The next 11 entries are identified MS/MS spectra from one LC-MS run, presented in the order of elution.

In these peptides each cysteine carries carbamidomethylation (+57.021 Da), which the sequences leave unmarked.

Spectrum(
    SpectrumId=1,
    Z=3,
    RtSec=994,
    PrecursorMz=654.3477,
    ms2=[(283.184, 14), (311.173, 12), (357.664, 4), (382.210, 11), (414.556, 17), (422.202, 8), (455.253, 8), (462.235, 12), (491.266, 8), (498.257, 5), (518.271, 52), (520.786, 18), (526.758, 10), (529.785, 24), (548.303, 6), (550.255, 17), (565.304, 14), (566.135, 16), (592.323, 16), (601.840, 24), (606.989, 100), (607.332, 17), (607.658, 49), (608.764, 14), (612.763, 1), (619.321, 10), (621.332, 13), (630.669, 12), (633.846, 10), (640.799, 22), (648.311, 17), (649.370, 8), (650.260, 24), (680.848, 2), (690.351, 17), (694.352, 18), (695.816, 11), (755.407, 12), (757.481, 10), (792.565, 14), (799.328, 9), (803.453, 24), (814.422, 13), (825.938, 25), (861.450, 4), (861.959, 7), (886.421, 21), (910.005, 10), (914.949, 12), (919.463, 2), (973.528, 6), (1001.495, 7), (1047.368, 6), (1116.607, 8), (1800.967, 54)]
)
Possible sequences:
* AAPAAAPRPAAPSAAATASAGGR 90%
Monoisotopic mass: 1960.0239 Da
Bond coverage: 11 of 22
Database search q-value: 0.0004
Order taken from the database: A6-P9, A10-P12, A18-R23
What each peak is: y6 (518.271), y7 (619.321), y8 (690.351), y11 (919.463), y19++ (825.938), y20++ (861.450), y21+++ (606.989), y22+++ (630.669), b4 (311.173), b5 (382.210), b9 (803.453), b13++ (565.304), y10-H2O (814.422), y21-H2O (1800.967), b14-NH3++ (592.323), y20++ M+1 (861.959)

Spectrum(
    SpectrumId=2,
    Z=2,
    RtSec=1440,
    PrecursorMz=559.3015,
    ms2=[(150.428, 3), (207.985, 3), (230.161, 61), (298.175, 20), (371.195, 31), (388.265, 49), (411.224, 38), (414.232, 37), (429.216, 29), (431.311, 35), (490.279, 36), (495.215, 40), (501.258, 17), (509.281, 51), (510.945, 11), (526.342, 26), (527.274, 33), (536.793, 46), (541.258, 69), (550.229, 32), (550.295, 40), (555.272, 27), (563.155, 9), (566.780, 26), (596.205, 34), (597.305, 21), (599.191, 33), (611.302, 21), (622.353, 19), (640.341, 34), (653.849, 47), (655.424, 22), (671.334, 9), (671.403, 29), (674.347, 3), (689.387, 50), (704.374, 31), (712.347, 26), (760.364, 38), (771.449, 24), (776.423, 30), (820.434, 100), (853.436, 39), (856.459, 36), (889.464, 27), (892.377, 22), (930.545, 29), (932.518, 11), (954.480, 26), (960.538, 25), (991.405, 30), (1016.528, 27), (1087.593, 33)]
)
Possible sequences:
* TPVMAQLETK 90%
Monoisotopic mass: 1116.5849 Da
Bond coverage: 4 of 9
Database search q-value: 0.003
Order taken from the database: P2-V3, A5-Q6, L7-K10
What each peak is: y4 (490.279), y6 (689.387), y7 (820.434), y9 (1016.528), b3 (298.175), b4 (429.216), parent-H2O++ (550.295)

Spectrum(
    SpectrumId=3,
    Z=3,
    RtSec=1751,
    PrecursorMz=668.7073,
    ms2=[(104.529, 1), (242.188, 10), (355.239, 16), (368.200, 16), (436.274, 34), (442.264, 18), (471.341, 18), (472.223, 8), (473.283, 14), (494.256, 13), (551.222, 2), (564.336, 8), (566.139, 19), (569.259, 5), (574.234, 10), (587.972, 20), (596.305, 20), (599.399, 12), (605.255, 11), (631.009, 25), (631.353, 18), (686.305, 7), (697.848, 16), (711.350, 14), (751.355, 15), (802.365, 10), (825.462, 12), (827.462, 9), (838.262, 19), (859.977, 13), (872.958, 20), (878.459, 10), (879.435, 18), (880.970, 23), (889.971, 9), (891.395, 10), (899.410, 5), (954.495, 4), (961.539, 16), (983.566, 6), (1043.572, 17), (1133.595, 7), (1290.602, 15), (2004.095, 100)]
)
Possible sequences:
* LLQSYKDLGDSKGEPLLK 90%
Monoisotopic mass: 2003.0939 Da
Bond coverage: 6 of 17
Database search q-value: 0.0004
Order taken from the database: L2-Q3, Y5-L8, G9-D10, S11-L16, L17-K18
What each peak is: y8++ (436.274), y10 (1043.572), y17+++ (631.009), b3 (355.239), b4 (442.264), b8 (961.539), b10 (1133.595), b16++ (872.958), y2-H2O (242.188), y16-NH3++ (880.970)

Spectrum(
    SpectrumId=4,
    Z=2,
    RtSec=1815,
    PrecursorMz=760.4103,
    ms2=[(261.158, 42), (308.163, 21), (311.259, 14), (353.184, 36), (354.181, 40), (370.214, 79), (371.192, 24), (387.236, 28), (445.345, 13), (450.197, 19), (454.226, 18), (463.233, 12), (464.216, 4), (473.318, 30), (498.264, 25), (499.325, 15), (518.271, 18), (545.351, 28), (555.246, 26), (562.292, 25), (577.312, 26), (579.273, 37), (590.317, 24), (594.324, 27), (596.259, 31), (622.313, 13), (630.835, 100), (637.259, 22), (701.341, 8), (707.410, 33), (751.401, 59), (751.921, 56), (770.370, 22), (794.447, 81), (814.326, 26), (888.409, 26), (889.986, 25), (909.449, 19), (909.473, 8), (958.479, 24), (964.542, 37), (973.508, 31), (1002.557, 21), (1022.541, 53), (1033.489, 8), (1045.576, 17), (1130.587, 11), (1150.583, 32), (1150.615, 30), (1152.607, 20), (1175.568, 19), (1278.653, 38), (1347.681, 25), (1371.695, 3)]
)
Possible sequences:
* QLQQIDSYAQVVK 99%
Monoisotopic mass: 1518.8042 Da
Bond coverage: 7 of 12
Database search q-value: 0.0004
Order taken from the database: Q1-L2, Y8-Q10, V11-K13
What each peak is: y6 (707.410), y7 (794.447), y8 (909.473), y9 (1022.541), y10 (1150.615), y11 (1278.653), b3 (370.214), b4 (498.264), b10 (1175.568), y11-H2O++ (630.835), b3-NH3 (353.184), b5-NH3 (594.324), b8-H2O (958.479), parent-H2O++ (751.401), int SYAQ (450.197)

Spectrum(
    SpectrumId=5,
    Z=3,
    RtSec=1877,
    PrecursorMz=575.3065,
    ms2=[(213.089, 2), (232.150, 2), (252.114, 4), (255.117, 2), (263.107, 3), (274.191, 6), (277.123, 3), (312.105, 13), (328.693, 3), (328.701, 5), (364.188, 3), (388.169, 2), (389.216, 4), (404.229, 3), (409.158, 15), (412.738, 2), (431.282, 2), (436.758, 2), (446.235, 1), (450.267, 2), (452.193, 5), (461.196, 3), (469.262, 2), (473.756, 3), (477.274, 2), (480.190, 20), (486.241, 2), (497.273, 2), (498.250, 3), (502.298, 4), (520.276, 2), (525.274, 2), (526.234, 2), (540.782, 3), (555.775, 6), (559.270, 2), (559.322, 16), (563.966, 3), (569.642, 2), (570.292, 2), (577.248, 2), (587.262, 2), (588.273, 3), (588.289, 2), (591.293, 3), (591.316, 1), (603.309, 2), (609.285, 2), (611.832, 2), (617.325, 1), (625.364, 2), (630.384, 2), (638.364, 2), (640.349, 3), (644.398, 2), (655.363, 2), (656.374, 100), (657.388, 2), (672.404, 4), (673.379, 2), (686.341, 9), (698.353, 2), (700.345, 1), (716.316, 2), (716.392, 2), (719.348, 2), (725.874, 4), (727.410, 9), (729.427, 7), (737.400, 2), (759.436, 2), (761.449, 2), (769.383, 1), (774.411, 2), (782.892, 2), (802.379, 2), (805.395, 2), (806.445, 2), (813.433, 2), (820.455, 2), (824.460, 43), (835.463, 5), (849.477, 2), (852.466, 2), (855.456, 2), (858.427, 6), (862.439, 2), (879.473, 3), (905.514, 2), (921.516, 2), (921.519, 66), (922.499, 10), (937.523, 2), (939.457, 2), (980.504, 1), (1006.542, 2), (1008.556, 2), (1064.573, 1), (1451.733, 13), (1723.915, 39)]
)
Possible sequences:
* RDDVTVTAHNLLDVR 90%
Monoisotopic mass: 1722.9013 Da
Bond coverage: 7 of 14
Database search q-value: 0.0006
Order taken from the database: R1-V6, N10-L11, V14-R15
What each peak is: y2 (274.191), y3 (389.216), y4 (502.298), y6 (729.427), y8 (937.523), y8++ (469.262), b6 (686.341), b8 (858.427), b9++ (498.250), b13++ (725.874), b7-H2O (769.383), b11-NH3++ (603.309), parent-NH3+++ (569.642), parent (1723.915)

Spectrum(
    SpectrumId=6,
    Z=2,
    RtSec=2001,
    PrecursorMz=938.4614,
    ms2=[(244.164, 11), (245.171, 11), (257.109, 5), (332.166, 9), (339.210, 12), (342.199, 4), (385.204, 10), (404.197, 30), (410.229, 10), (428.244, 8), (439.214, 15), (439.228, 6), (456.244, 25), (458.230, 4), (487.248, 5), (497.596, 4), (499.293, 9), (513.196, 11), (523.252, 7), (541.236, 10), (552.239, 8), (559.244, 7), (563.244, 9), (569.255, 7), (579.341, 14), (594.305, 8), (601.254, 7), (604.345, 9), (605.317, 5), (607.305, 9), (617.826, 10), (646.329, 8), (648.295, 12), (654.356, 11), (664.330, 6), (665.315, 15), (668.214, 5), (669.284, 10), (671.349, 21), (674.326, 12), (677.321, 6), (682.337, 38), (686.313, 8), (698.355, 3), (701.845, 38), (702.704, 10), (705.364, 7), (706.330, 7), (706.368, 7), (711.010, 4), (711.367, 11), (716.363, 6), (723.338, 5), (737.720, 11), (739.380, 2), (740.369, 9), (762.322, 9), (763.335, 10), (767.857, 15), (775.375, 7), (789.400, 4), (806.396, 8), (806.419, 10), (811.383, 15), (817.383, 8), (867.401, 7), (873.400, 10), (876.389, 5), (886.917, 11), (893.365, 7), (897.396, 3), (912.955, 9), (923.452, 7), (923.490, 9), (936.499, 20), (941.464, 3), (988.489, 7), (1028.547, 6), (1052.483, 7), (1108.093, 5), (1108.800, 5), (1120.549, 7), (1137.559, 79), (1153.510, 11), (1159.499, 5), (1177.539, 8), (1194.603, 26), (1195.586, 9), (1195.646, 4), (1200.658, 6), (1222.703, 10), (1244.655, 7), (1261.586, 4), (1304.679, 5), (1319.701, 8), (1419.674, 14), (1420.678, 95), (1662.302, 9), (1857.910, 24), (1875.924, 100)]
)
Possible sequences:
* LLDNPEGPSFTTTVCPK 99%
Monoisotopic mass: 1874.9084 Da
Bond coverage: 9 of 16
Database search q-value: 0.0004
Order taken from the database: L1-D3, P5-E6, P8-S9, T12-V14, P16-K17
What each peak is: y2 (244.164), y3 (404.197), y6 (705.364), y7 (806.419), y10 (1137.559), y11 (1194.603), y13 (1420.678), y14++ (767.857), b3 (342.199), b4 (456.244), b6 (682.337), b9 (923.452), y10-NH3 (1120.549), y11-NH3 (1177.539), y13-H2O++ (701.845), y16-NH3++ (873.400), b4-NH3 (439.214), b6-H2O (664.330), b6-NH3 (665.315), parent (1875.924)

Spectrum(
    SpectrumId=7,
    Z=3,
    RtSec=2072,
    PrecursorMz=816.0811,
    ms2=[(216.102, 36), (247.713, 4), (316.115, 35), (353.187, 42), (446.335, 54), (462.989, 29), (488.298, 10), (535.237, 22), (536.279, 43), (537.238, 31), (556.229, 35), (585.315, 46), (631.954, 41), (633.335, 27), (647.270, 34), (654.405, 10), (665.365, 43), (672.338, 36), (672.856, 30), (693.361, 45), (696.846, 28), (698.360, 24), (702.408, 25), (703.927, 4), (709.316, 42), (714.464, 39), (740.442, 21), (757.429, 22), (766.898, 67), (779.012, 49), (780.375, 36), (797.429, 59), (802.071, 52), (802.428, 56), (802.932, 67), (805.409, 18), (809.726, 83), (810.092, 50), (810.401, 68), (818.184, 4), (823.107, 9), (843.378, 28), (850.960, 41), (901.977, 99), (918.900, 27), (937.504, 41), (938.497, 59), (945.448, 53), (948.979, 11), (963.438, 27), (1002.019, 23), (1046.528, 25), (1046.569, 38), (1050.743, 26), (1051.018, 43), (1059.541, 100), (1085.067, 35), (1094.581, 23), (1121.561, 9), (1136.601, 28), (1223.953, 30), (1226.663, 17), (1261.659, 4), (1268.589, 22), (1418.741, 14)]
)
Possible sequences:
* TNLDEAAQATGLSKPAVSADLMSR 90%
Monoisotopic mass: 2445.2170 Da
Bond coverage: 9 of 23
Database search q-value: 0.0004
Order taken from the database: T1-N2, A7-Q8, T10-L12, S13-K14, P15-R24
What each peak is: y10 (1046.528), y12 (1261.659), y15++ (766.898), y16++ (802.428), y18++ (901.977), y19++ (937.504), y20++ (1002.019), y21++ (1059.541), b2 (216.102), b8 (843.378), y21-NH3++ (1051.018), b5-NH3 (556.229), parent-H2O+++ (810.092), parent-NH3+++ (810.401), int DEA (316.115), y16++ M+1 (802.932)

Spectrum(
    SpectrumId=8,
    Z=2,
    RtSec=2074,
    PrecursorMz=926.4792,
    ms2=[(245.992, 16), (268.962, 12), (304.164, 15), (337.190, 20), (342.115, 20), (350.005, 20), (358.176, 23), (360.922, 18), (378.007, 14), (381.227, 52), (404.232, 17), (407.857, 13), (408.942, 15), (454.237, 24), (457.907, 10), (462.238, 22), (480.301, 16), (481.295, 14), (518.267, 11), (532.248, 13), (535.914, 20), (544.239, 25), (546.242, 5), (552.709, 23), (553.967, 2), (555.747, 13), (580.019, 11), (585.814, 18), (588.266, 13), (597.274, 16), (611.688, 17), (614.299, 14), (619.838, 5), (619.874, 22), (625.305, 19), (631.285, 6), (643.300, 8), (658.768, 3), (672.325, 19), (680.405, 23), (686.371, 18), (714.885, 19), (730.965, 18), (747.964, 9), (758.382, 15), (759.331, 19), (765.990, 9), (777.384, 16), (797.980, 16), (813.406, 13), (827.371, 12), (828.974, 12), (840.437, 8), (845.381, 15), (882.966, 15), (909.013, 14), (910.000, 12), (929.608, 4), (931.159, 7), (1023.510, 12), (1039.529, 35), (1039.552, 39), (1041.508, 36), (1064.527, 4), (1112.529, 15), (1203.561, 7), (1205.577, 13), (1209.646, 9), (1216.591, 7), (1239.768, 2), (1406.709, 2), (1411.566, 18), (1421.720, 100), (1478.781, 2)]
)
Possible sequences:
* GLPYPDAVAQCSLVPHK 90%
Monoisotopic mass: 1850.9349 Da
Bond coverage: 7 of 16
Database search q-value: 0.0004
Order taken from the database: G1-Y4, P5-D6, A7-V8, A9-Q10, S12-L13, P15-K17
What each peak is: y3 (381.227), y4 (480.301), y6 (680.405), y7 (840.437), y9 (1039.529), y11 (1209.646), y13 (1421.720), b6 (643.300), b8 (813.406), b6-H2O (625.305), int PYP (358.176), int PYPDA (544.239)

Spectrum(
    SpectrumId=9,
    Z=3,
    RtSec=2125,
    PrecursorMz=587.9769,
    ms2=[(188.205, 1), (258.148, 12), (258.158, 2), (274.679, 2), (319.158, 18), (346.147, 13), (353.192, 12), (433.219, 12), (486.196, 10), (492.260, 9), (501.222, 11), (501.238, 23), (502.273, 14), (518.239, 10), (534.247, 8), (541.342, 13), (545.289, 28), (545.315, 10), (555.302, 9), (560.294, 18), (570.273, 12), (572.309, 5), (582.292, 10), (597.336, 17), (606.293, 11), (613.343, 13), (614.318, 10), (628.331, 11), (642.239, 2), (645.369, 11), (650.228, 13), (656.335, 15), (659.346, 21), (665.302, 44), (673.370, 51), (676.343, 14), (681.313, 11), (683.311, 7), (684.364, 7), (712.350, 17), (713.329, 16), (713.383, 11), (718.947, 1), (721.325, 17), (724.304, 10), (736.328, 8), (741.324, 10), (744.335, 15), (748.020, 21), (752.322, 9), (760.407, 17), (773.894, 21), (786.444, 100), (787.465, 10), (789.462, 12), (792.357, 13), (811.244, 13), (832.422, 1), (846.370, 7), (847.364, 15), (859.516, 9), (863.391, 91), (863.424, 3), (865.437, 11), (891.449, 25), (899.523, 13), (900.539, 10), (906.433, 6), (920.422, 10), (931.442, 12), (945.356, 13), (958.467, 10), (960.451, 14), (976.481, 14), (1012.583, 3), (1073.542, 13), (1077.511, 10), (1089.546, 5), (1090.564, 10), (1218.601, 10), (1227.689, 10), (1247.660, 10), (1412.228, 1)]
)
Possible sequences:
* ADDKAYQALLQLQER 90%
Monoisotopic mass: 1760.9057 Da
Bond coverage: 6 of 14
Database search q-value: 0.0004
Order taken from the database: A1-A5, Y6-Q7, L12-R15
What each peak is: y4 (545.315), y5 (673.370), y6 (786.444), y7 (899.523), b5 (501.238), b7 (792.357), b8 (863.391), b9 (976.481), b10 (1089.546), b10++ (545.289), y5-NH3 (656.335), b8-NH3 (846.370), b9-H2O (958.467), parent-NH3+++ (582.292)

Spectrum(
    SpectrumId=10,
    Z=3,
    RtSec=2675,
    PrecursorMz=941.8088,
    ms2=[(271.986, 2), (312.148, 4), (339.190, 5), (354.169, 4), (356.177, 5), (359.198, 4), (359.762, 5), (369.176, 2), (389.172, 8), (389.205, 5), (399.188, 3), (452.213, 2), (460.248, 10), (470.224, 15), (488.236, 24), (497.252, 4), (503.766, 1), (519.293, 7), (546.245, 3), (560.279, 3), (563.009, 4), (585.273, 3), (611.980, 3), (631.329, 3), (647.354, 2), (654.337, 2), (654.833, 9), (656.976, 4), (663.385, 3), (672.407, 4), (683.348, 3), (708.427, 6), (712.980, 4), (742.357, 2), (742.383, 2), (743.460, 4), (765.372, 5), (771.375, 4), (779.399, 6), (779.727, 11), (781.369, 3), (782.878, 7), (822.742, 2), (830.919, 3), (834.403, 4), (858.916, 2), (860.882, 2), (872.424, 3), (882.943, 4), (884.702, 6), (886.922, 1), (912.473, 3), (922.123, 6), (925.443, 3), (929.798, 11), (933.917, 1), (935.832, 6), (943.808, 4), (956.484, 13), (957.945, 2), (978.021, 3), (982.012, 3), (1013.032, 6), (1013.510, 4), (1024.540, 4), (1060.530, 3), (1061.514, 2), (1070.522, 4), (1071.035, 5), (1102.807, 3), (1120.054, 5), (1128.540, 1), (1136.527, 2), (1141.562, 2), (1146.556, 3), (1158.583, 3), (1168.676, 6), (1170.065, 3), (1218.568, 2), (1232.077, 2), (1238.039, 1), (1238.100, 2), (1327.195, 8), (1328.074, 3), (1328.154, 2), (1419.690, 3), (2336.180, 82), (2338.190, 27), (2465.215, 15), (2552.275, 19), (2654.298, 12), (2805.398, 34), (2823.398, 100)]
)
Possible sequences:
* VATSEPVDIFSLEQPADYDKVSVTGR 99%
Monoisotopic mass: 2822.3974 Da
Bond coverage: 13 of 25
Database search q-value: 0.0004
Order taken from the database: V1-T3, E13-Q14, P15-D17, Y18-V21, S22-R26
What each peak is: y5 (519.293), y9 (1024.540), y12++ (654.337), y14++ (782.878), y16++ (882.943), y17++ (956.484), y18++ (1013.032), y19++ (1070.522), y20++ (1120.054), y21 (2336.180), y22 (2465.215), y23 (2552.275), b4 (359.198), b5 (488.236), b9 (912.473), b11 (1146.556), y9-H2O++ (503.766), y15-NH3++ (830.919), y19-H2O++ (1061.514), b5-H2O (470.224), b8-H2O (781.369), b11-H2O (1128.540), parent (2823.398)

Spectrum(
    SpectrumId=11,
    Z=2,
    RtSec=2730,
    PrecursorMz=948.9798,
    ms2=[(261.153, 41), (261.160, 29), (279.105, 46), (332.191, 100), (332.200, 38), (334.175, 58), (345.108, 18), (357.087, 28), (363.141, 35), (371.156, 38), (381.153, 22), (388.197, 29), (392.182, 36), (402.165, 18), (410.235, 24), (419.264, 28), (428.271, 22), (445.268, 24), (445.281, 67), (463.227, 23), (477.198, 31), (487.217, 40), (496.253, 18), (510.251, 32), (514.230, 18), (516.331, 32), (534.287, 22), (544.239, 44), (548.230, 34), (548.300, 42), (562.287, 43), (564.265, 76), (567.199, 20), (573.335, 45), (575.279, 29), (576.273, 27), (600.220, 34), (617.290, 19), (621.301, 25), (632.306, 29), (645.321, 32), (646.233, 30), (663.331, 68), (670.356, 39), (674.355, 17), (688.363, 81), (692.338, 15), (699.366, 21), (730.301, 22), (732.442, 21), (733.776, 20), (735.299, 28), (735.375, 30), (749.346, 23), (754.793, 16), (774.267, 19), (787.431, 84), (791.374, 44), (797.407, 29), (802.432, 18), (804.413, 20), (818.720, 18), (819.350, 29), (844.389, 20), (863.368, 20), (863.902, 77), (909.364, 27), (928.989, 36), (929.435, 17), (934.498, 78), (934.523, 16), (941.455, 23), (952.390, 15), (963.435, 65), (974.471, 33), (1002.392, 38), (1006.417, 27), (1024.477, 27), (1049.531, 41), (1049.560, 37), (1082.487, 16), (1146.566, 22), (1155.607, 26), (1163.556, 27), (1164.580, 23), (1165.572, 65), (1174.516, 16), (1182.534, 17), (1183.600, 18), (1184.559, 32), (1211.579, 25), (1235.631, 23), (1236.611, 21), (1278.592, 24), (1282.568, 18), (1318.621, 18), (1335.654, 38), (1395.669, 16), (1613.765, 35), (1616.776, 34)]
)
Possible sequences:
* VALYDTANDFVDGALAGGK 99%
Monoisotopic mass: 1895.9265 Da
Bond coverage: 13 of 18
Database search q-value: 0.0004
Order taken from the database: V1-A2, Y4-D5, G13-A14, G17-K19
What each peak is: y3 (261.153), y4 (332.191), y5 (445.281), y7 (573.335), y8 (688.363), y9 (787.431), y10 (934.498), y11 (1049.531), y12 (1163.556), y14 (1335.654), y16 (1613.765), y17++ (863.902), b5 (562.287), b6 (663.331), b9 (963.435), y8-H2O (670.356), y14-NH3 (1318.621), b6-H2O (645.321), int LYD (392.182), int DTAN (402.165), int DFVD (477.198)

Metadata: The specimen is from Chlamydomonas reinhardtii. The study asks how mitochondrial complex I, including the ferredoxin bridge and carbonic anhydrase domain, is assembled in Chlamydomonas reinhardtii, focusing on the assembly factor NDUFAF3. Mitochondria from a strain with C-terminally 3xFLAG-tagged NDUFAF3 were used for anti-FLAG immunoprecipitations, compared with wild-type mitochondria. Protein G immunoprecipitations with or without TYKY antibodies were also run, and interacting proteins were identified by mass spectrometry. Purified mitochondria lysed in DDM/Triton buffer; FLAG or Protein G (anti-TYKY) immunoprecipitation; eluates reduced, alkylated, trypsin digested; nanoElute 2 on Aurora C18 column, 70 min gradient, TIMS-TOF Pro 2, DDA. Conditions of this sample: material: purified mitochondria; extract: immunoprecipitation eluate. The protein sample was treated with trypsin for digestion. Acquired on Q Exactive.